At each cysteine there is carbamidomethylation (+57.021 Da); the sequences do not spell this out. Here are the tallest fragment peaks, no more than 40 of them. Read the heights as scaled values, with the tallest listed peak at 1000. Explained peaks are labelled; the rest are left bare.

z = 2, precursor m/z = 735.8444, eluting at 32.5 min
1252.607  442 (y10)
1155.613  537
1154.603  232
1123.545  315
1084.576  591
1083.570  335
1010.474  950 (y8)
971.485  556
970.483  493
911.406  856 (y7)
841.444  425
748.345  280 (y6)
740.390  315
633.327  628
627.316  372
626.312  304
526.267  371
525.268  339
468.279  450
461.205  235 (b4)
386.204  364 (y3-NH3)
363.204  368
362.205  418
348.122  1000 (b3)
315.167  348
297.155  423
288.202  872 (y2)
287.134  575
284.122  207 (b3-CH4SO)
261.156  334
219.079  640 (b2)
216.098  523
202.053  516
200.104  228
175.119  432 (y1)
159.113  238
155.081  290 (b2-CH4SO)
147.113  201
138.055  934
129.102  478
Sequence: AM(+15.99)EIVYDETDLR (99%)
Chemical formula: C62H99N15O24S
Mass error: +2.3 ppm
Intensity explained: 36%
Cleavages seen: 7 of 11
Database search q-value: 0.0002
Measured neutral mass: 1469.674 Da
Stretches of unproven order: A1-M2, D7-D10

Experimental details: The protein sample was treated with trypsin for digestion. Instrument used: Q Exactive. Fragmentation used: HCD.